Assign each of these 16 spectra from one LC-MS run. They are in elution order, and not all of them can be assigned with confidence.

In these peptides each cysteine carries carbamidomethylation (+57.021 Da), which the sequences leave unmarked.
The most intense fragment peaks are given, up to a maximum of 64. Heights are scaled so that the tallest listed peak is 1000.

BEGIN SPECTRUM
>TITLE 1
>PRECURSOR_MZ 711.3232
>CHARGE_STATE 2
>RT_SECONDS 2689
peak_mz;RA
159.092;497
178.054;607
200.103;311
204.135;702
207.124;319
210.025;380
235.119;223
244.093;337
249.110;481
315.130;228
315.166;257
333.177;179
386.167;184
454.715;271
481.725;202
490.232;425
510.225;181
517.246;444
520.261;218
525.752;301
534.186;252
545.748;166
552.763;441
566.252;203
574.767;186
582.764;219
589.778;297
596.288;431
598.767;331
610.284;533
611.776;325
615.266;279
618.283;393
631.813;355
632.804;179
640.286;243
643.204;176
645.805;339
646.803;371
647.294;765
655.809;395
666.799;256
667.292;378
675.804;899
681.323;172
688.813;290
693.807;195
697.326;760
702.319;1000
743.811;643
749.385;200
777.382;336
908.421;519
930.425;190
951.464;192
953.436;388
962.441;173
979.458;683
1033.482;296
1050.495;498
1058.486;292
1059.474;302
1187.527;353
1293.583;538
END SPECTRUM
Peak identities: 520.261 -> y_4, 962.441 -> y_8, 481.725 -> y_8(2+), 1033.482 -> y_9, 517.246 -> y_9(2+), 582.764 -> y_10(2+), 675.804 -> y_11(2+), 666.799 -> y_11-H2O(2+), 667.292 -> y_11-NH3(2+), 615.266 -> b_11-H2O(2+), 702.319 -> prec-H2O(2+), 315.130 -> internal AQD, 386.167 -> internal AAQD, 159.092 -> immonium W
Best candidate: AWMAAQDQPHE[Dehydrated]R
Confidence in the match: 35%
Other candidates: other, probability 65%
Precursor neutral mass: 1420.632 Da

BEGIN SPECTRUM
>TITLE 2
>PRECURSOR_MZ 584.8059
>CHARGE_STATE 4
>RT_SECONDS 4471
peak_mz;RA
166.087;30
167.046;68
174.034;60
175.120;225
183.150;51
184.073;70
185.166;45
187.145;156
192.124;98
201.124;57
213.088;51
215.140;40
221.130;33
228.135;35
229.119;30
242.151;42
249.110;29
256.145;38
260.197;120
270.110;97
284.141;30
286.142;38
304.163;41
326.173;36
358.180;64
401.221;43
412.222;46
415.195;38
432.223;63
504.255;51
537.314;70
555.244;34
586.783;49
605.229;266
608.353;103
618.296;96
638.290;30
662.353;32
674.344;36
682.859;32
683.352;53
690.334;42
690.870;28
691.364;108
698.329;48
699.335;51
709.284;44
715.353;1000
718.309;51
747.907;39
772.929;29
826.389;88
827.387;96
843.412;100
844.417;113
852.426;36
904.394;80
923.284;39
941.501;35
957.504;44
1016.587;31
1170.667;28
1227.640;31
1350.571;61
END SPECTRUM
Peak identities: 175.120 -> y_1, 304.163 -> y_2, 432.223 -> y_3, 618.296 -> y_4, 715.353 -> y_5, 358.180 -> y_5(2+), 843.412 -> y_6, 270.110 -> b_3, 555.244 -> b_6, 690.870 -> b_13(2+), 415.195 -> y_3-NH3, 698.329 -> y_5-NH3, 826.389 -> y_6-NH3, 286.142 -> internal N[Deamidated]GL
Best candidate: GPN[Deamidated]GLDLNKLKNDIQPWQER
Confidence in the match: 85%
Other candidates: other, probability 15%
Modifications: deamidation on N3
Mass error: +1.0 ppm
Precursor neutral mass: 2335.194 Da

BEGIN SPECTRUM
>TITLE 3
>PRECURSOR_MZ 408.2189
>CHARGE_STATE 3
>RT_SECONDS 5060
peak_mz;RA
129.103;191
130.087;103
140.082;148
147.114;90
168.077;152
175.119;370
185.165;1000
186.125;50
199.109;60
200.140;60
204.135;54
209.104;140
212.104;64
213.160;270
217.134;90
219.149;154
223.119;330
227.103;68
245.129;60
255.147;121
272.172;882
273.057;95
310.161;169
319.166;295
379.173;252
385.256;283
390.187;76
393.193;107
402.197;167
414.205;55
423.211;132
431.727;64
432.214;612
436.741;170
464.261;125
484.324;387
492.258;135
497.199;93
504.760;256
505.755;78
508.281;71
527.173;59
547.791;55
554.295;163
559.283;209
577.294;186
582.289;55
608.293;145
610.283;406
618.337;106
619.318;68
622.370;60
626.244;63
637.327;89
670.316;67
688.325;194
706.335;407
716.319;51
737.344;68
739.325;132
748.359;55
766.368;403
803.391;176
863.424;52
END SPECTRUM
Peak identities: 175.119 -> y_1, 272.172 -> y_2, 385.256 -> y_3, 484.324 -> y_4, 637.327 -> y_5, 319.166 -> y_5(2+), 766.368 -> y_6, 863.424 -> y_7, 432.214 -> y_7(2+), 213.160 -> b_2, 739.325 -> b_6, 255.147 -> y_2-NH3, 619.318 -> y_5-H2O, 310.161 -> y_5-H2O(2+), 748.359 -> y_6-H2O, 423.211 -> y_7-H2O(2+), 185.165 -> a_2, 199.109 -> internal PE-CO, 217.134 -> internal FP-CO, 227.103 -> internal PE, 245.129 -> internal FP, 527.173 -> internal FPEE[Cation:Al]
Best candidate: LVFPEEVLPR with an aluminium ion in place of three protons (+23.958 Da); the site is not settled
Confidence in the match: 90%
Precursor neutral mass: 1221.635 Da

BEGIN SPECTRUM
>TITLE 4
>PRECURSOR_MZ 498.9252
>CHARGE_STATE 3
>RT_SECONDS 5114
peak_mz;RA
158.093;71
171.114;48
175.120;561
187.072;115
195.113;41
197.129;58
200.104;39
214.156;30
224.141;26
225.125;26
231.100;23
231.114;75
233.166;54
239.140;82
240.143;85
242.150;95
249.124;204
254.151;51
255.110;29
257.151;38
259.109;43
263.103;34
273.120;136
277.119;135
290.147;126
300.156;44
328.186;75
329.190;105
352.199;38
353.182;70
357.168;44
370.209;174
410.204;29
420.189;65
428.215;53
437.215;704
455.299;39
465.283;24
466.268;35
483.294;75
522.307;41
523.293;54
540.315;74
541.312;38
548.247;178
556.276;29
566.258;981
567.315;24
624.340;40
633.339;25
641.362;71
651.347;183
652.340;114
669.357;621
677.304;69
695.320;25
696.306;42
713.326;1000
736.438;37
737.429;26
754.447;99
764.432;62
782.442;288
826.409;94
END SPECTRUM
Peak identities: 175.120 -> y_1, 290.147 -> y_2, 437.215 -> y_3, 566.258 -> y_4, 713.326 -> y_5, 357.168 -> y_5(2+), 826.409 -> y_6, 171.114 -> b_1, 242.150 -> b_2, 370.209 -> b_3, 483.294 -> b_4, 540.315 -> b_5, 669.357 -> b_6, 782.442 -> b_7, 158.093 -> y_1-NH3, 273.120 -> y_2-NH3, 420.189 -> y_3-NH3, 548.247 -> y_4-H2O, 695.320 -> y_5-H2O, 696.306 -> y_5-NH3, 224.141 -> b_2-H2O, 225.125 -> b_2-NH3, 352.199 -> b_3-H2O, 353.182 -> b_3-NH3, 465.283 -> b_4-H2O, 466.268 -> b_4-NH3, 522.307 -> b_5-H2O, 523.293 -> b_5-NH3, 651.347 -> b_6-H2O, 764.432 -> b_7-H2O, 214.156 -> a_2, 455.299 -> a_4, 641.362 -> a_6, 754.447 -> a_7, 187.072 -> internal GE, 200.104 -> internal AQ, 249.124 -> internal FE-CO, 259.109 -> internal FE-H2O, 263.103 -> internal FD, 277.119 -> internal FE, 300.156 -> internal LGE, 428.215 -> internal QLGE
Best candidate: [Acetyl]-KAQLGEIFEFDR
Confidence in the match: 90%
Modifications: acetylation on the N-terminus
Mass error: +1.6 ppm
Precursor neutral mass: 1493.754 Da

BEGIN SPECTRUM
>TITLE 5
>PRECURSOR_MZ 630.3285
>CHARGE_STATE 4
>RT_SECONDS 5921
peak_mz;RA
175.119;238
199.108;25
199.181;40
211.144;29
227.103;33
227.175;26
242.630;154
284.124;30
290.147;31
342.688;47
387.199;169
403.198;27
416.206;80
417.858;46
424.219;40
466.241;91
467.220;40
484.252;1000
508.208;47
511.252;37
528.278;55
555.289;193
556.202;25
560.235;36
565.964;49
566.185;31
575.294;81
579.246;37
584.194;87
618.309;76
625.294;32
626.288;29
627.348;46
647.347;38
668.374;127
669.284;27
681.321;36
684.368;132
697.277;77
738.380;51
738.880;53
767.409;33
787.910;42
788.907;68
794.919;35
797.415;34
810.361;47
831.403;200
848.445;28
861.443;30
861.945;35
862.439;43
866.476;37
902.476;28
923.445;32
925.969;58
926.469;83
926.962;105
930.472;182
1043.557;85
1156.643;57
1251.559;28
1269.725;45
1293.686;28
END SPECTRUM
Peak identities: 175.119 -> y_1, 290.147 -> y_2, 387.199 -> y_3, 484.252 -> y_4, 242.630 -> y_4(2+), 555.289 -> y_5, 668.374 -> y_6, 797.415 -> y_7, 625.294 -> y_11(2+), 738.380 -> y_13(2+), 794.919 -> y_14(2+), 528.278 -> b_5, 627.348 -> b_6, 684.368 -> b_7, 342.688 -> b_7(2+), 831.403 -> b_8, 416.206 -> b_8(2+), 930.472 -> b_9, 1043.557 -> b_10, 1156.643 -> b_11, 1269.725 -> b_12, 787.910 -> b_15(2+), 861.443 -> b_16(2+), 925.969 -> b_17(2+), 466.241 -> y_4-H2O, 926.469 -> y_8-H2O, 284.124 -> b_3-NH3, 199.108 -> b_4-NH3(2+), 511.252 -> b_5-NH3, 767.409 -> b_8-CH4SO, 866.476 -> b_9-CH4SO, 902.476 -> a_9, 199.181 -> internal LI-CO, 211.144 -> internal LP, 227.175 -> internal LI, 738.880 -> y_13(2+) 13C, 861.945 -> b_16(2+) 13C, 862.439 -> b_16(2+) 13C2
Best candidate: KGDLNVGM[Oxidation]VLILPEGFELAPPDR and a sodium ion in place of a proton (+21.982 Da), position not fixed by the fragments
Confidence in the match: 90%
Precursor neutral mass: 2517.285 Da

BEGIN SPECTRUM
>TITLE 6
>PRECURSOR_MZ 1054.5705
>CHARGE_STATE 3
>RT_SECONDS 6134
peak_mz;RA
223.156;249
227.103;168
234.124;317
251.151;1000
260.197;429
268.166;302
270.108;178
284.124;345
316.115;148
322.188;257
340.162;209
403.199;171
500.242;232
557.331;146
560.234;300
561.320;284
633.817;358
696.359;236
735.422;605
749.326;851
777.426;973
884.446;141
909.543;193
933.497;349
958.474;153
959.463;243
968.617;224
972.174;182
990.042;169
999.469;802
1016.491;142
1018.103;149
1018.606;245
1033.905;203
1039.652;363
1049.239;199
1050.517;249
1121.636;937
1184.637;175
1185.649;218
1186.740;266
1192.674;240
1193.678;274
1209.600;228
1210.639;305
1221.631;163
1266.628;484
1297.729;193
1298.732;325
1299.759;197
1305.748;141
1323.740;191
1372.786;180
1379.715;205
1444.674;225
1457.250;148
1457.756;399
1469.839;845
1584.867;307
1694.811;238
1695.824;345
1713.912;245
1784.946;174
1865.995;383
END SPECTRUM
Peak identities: no ion series assigned
Best candidate: no peptide assigned
Precursor neutral mass: 3160.690 Da

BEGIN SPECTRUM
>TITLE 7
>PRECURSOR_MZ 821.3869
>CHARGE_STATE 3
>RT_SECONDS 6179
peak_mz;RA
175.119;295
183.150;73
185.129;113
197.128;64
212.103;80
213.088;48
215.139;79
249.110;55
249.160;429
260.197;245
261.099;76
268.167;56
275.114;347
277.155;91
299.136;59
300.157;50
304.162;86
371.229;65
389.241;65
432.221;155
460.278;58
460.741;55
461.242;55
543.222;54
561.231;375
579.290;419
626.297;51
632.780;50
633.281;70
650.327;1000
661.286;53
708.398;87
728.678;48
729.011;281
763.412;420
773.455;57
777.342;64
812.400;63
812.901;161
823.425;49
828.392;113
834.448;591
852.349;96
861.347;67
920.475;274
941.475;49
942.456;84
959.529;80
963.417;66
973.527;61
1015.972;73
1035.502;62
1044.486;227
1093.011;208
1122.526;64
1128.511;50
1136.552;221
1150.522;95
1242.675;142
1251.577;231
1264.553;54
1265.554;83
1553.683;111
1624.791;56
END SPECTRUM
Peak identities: 260.197 -> y_2, 389.241 -> y_3, 460.278 -> y_4, 708.398 -> y_6, 823.425 -> y_7, 920.475 -> y_8, 460.741 -> y_8(2+), 1035.502 -> y_9, 1150.522 -> y_10, 277.155 -> b_2, 371.229 -> y_3-H2O, 249.160 -> a_2, 461.242 -> y_8(2+) 13C
Best candidate: LYPGGSFDPLGLADDPDTFAELK plus an aluminium ion in place of three protons (+23.958 Da), site not determined
Confidence in the match: 90%
Precursor neutral mass: 2461.139 Da

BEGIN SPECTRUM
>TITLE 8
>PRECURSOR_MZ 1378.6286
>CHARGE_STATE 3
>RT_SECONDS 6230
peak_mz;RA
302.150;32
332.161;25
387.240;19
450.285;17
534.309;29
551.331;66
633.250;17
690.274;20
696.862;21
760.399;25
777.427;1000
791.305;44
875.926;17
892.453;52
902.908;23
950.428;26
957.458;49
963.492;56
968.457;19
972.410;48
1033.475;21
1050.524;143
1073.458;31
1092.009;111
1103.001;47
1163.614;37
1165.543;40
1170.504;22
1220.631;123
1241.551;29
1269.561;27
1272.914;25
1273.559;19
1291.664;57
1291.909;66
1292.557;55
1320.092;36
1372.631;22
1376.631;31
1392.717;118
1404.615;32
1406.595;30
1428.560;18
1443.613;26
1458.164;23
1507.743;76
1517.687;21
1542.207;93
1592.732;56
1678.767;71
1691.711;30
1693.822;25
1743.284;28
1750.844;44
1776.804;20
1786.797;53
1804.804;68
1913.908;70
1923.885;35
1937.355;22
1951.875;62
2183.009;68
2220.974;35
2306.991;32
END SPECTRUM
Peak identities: 450.285 -> y_3, 551.331 -> y_4, 777.427 -> y_6, 892.453 -> y_7, 963.492 -> y_8, 1050.524 -> y_9, 1163.614 -> y_10, 1220.631 -> y_11, 1291.664 -> y_12, 1392.717 -> y_13, 696.862 -> y_13(2+), 1507.743 -> y_14, 1693.822 -> y_15, 1750.844 -> y_16, 875.926 -> y_16(2+), 1913.908 -> y_17, 957.458 -> y_17(2+), 2183.009 -> y_20, 1092.009 -> y_20(2+), 1165.543 -> y_21(2+), 1678.767 -> y_31(2+), 1743.284 -> y_32(2+), 1786.797 -> y_33(2+), 1272.914 -> y_35(3+), 1937.355 -> y_36(2+), 1291.909 -> y_36(3+), 972.410 -> b_9, 1073.458 -> b_10, 1170.504 -> b_11, 1241.551 -> b_12, 1404.615 -> b_13, 1517.687 -> b_14, 1804.804 -> b_17, 1951.875 -> b_18, 2220.974 -> b_21, 534.309 -> y_4-NH3, 760.399 -> y_6-NH3, 1776.804 -> a_17, 1923.885 -> a_18, 1372.631 -> prec-H2O(3+), 302.150 -> internal GPF, 332.161 -> internal PFS
Best candidate: FLGPFSEGDTPAYLTGEFPGDYGWDTAGLSADPETFKR with a sodium ion in place of a proton (+21.982 Da); the site is not settled
Confidence in the match: 90%
Precursor neutral mass: 4132.864 Da

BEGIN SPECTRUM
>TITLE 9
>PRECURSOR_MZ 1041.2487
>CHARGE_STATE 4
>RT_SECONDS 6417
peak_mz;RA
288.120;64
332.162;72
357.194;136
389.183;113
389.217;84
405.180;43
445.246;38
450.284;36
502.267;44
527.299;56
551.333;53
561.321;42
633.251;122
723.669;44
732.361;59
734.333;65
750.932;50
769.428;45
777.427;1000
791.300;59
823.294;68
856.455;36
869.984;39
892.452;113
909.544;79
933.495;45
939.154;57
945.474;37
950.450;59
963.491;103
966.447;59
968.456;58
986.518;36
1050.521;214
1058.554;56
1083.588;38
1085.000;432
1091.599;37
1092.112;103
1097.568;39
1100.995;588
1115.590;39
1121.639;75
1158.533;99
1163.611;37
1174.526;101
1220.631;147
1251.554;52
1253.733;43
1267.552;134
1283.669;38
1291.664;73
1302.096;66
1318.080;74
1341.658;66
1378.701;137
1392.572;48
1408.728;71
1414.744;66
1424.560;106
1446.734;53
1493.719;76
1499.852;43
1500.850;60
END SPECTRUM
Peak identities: no ion series assigned
Best candidate: none found
Precursor neutral mass: 4160.966 Da

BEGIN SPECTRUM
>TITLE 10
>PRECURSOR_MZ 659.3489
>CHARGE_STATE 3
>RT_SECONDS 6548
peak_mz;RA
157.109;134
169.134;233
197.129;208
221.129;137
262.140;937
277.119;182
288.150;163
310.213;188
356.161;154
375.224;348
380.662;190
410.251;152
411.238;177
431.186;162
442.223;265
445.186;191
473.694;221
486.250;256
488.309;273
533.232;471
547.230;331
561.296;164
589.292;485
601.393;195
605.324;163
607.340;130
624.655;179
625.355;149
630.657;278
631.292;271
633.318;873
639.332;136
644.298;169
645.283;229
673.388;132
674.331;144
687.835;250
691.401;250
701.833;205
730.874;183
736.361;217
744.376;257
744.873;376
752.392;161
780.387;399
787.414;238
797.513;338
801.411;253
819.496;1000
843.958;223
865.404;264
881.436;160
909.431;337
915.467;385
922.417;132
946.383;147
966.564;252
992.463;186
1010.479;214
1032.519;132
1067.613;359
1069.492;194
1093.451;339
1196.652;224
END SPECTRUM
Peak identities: no ion series assigned
Best candidate: unassigned
Precursor neutral mass: 1975.025 Da

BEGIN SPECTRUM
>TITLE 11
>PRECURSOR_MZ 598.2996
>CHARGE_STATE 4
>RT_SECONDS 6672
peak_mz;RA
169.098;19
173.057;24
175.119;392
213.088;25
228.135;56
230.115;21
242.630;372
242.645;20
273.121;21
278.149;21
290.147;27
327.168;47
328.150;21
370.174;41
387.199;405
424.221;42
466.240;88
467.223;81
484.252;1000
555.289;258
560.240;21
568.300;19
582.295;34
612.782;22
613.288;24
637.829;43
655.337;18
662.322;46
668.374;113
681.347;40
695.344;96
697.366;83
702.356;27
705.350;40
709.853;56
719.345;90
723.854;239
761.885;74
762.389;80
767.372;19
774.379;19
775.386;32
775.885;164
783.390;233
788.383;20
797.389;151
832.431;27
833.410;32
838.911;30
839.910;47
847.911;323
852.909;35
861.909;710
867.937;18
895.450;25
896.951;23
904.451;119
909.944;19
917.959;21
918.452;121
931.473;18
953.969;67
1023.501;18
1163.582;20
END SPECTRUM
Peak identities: 175.119 -> y_1, 290.147 -> y_2, 387.199 -> y_3, 484.252 -> y_4, 242.630 -> y_4(2+), 555.289 -> y_5, 278.149 -> y_5(2+), 668.374 -> y_6, 917.959 -> y_16(2+), 173.057 -> b_2, 273.121 -> y_2-NH3, 370.174 -> y_3-NH3, 466.240 -> y_4-H2O, 467.223 -> y_4-NH3, 169.098 -> internal AP, 213.088 -> internal PD, 228.135 -> internal LN
Best candidate: GDLNVGMVLILPEGFELAPPDR, carrying a calcium ion in place of two protons (+37.947 Da) at an undetermined site
Confidence in the match: 40%
Other candidates: other, probability 60%
Precursor neutral mass: 2389.169 Da

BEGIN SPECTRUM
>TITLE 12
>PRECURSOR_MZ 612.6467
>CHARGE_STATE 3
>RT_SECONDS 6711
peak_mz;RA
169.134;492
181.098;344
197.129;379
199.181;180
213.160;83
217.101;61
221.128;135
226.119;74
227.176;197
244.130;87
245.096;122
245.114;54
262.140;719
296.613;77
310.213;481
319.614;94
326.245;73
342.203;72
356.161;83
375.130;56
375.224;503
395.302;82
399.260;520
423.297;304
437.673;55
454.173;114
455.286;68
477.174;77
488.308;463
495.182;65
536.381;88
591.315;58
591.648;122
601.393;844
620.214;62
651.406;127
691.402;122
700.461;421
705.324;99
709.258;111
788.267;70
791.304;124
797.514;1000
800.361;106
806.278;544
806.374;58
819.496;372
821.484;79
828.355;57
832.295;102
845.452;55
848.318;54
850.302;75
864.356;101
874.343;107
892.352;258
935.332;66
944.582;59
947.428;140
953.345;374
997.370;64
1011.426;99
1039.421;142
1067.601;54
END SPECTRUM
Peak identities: 262.140 -> y_2, 375.224 -> y_3, 488.308 -> y_4, 601.393 -> y_5, 700.461 -> y_6, 797.514 -> y_7, 399.260 -> y_7(2+), 944.582 -> y_8, 245.096 -> b_2, 791.304 -> b_6, 892.352 -> b_7, 1039.421 -> b_8, 244.130 -> y_2-H2O, 245.114 -> y_2-NH3, 181.098 -> b_2-CH4SO, 828.355 -> b_7-CH4SO, 874.343 -> b_7-H2O, 217.101 -> a_2, 864.356 -> a_7, 1011.426 -> a_8, 591.315 -> prec-CH4SO(3+), 169.134 -> internal PV-CO, 197.129 -> internal PV, 199.181 -> internal LL-CO, 213.160 -> internal VL, 227.176 -> internal LL, 310.213 -> internal PVL, 326.245 -> internal VLL, 342.203 -> internal LLD, 423.297 -> internal PVLL, 455.286 -> internal LLLD, 536.381 -> internal PVLLL, 651.406 -> internal PVLLLD, 591.648 -> prec-CH4SO(3+) 13C
Best candidate: M[Oxidation]PTFFETFPVLLLDK + a sodium ion in place of a proton (+21.982 Da) (site open)
Confidence in the match: 85%
Other candidates: MP[Oxidation]TFFETFPVLLLDK plus a sodium ion in place of a proton (+21.982 Da), site not determined, probability 5%
Precursor neutral mass: 1834.918 Da

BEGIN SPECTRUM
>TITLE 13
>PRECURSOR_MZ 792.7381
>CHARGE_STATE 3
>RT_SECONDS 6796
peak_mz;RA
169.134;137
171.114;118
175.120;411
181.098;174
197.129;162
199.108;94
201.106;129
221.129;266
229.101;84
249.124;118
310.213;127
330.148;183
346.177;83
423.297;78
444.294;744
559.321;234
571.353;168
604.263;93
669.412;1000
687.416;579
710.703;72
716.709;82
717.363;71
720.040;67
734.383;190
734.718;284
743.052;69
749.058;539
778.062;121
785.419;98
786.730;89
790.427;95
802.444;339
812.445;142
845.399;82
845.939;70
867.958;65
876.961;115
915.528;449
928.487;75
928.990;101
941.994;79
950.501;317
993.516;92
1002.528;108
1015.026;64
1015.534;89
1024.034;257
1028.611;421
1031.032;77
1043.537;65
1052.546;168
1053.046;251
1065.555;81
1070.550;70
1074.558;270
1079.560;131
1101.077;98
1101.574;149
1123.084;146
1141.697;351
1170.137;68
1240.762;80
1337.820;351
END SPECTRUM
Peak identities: 175.120 -> y_1, 444.294 -> y_4, 559.321 -> y_5, 687.416 -> y_6, 802.444 -> y_7, 915.528 -> y_8, 1028.611 -> y_9, 1141.697 -> y_10, 571.353 -> y_10(2+), 1240.762 -> y_11, 1337.820 -> y_12, 669.412 -> y_12(2+), 876.961 -> y_15(2+), 950.501 -> y_16(2+), 1024.034 -> y_17(2+), 1074.558 -> y_18(2+), 716.709 -> y_18(3+), 1123.084 -> y_19(2+), 749.058 -> y_19(3+), 229.101 -> b_2, 330.148 -> b_3, 785.419 -> y_7-NH3, 867.958 -> y_15-H2O(2+), 941.994 -> y_16-NH3(2+), 1015.026 -> y_17-H2O(2+), 1065.555 -> y_18-H2O(2+), 201.106 -> a_2, 786.730 -> prec-H2O(3+), 169.134 -> internal PV-CO, 171.114 -> internal GI, 181.098 -> internal PT-H2O, 197.129 -> internal PV, 199.108 -> internal PT, 221.129 -> internal TF-CO, 249.124 -> internal TF, 310.213 -> internal PVL, 346.177 -> internal PTF, 423.297 -> internal PVLL, 1015.534 -> y_17-H2O(2+) 13C
Best candidate: MPTFFETFPVLLLDKDGIVR + a calcium ion in place of two protons (+37.947 Da) (site open)
Confidence in the match: 90%
Precursor neutral mass: 2375.192 Da

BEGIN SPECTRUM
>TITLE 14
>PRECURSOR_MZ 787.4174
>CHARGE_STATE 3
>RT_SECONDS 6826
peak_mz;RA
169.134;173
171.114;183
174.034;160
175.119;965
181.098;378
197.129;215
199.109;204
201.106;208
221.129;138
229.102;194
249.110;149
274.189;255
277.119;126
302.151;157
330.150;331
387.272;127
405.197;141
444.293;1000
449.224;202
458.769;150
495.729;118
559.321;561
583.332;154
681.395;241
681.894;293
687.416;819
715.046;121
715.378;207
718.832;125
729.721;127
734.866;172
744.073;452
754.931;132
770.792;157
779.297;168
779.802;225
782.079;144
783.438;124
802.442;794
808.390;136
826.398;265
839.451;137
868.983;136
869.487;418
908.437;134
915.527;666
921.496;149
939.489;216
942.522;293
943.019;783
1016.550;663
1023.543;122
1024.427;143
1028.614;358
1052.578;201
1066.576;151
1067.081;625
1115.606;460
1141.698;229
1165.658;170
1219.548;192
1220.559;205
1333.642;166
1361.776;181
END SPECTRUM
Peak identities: 175.119 -> y_1, 274.189 -> y_2, 387.272 -> y_3, 444.293 -> y_4, 559.321 -> y_5, 687.416 -> y_6, 802.442 -> y_7, 915.527 -> y_8, 1028.614 -> y_9, 1141.698 -> y_10, 868.983 -> y_15(2+), 942.522 -> y_16(2+), 1066.576 -> y_18(2+), 229.102 -> b_2, 330.150 -> b_3, 1219.548 -> b_10, 201.106 -> a_2, 302.151 -> a_3, 169.134 -> internal PV-CO, 171.114 -> internal GI, 181.098 -> internal PT-H2O, 197.129 -> internal PV, 199.109 -> internal PT, 1220.559 -> b_10 13C
Best candidate: MPTFFETFPVLLLDKDGIVR, carrying a sodium ion in place of a proton (+21.982 Da) at an undetermined site
Confidence in the match: 90%
Precursor neutral mass: 2359.230 Da

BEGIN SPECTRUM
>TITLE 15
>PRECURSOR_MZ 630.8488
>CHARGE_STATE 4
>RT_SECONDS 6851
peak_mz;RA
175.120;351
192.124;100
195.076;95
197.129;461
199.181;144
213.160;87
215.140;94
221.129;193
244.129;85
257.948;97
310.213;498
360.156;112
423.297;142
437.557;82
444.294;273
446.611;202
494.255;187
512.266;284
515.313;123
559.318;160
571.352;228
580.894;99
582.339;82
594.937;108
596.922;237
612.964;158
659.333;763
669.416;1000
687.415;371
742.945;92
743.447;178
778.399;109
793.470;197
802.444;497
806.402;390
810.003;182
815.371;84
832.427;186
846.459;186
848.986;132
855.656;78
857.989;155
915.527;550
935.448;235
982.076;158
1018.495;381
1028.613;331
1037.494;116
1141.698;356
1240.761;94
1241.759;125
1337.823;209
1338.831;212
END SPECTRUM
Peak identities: 175.120 -> y_1, 444.294 -> y_4, 559.318 -> y_5, 687.415 -> y_6, 802.444 -> y_7, 915.527 -> y_8, 1028.613 -> y_9, 1141.698 -> y_10, 571.352 -> y_10(2+), 1240.761 -> y_11, 1337.823 -> y_12, 669.416 -> y_12(2+), 446.611 -> y_12(3+), 742.945 -> y_13(2+), 793.470 -> y_14(2+), 857.989 -> y_15(2+), 512.266 -> b_4, 659.333 -> b_5, 806.402 -> b_6, 935.448 -> b_7, 848.986 -> y_15-H2O(2+), 494.255 -> b_4-H2O, 1018.495 -> b_8-H2O, 197.129 -> internal PV, 213.160 -> internal VL, 244.129 -> internal DK, 310.213 -> internal PVL, 423.297 -> internal PVLL, 1241.759 -> y_11 13C, 1338.831 -> y_12 13C
Best candidate: [Delta:H(2)C(2)]-RMPTFFETFPVLLLDKDGIVR
Confidence in the match: 75%
Other candidates: other, probability 25%
Precursor neutral mass: 2519.366 Da

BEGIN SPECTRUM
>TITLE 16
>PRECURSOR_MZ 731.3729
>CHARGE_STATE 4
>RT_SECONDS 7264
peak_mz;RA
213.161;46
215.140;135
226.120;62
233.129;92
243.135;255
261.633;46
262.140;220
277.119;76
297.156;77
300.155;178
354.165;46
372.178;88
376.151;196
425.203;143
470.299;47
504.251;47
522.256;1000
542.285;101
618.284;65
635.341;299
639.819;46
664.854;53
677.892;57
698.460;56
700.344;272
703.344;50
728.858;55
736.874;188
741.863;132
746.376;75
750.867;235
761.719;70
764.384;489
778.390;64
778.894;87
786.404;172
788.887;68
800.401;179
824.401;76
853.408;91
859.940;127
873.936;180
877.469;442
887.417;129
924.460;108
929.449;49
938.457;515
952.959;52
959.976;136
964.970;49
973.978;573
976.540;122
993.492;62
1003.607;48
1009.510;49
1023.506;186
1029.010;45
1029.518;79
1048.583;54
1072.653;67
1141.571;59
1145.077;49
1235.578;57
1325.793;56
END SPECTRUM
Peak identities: 262.140 -> y_2, 425.203 -> y_3, 522.256 -> y_4, 261.633 -> y_4(2+), 635.341 -> y_5, 764.384 -> y_6, 877.469 -> y_7, 976.540 -> y_8, 887.417 -> y_15(2+), 993.492 -> y_17(2+), 1029.010 -> y_18(2+), 1141.571 -> y_20(2+), 300.155 -> b_3, 542.285 -> b_5, 504.251 -> y_4-H2O, 746.376 -> y_6-H2O, 297.156 -> internal PQA, 354.165 -> internal EIE-H2O, 372.178 -> internal EIE, 376.151 -> internal PYD, 1029.518 -> y_18(2+) 13C
Best candidate: AVEIEVPQAVLPDTVFEAVIELPYDK plus a calcium ion in place of two protons (+37.947 Da), site not determined
Confidence in the match: 90%
Precursor neutral mass: 2921.462 Da

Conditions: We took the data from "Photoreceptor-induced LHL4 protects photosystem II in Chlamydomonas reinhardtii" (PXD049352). Sampled organism(s): Chlamydomonas reinhardtii. The study examines how the LHC-like protein LHL4, induced by UV-B and blue light photoreceptor signalling in Chlamydomonas reinhardtii, protects photosystem II under light stress. Crosslinking mass spectrometry was applied to LHL4-containing blue native gel bands from thylakoids to map its interaction with monomeric photosystem II core complexes. Digestion enzyme: trypsin. Data were collected on Orbitrap Exploris 480.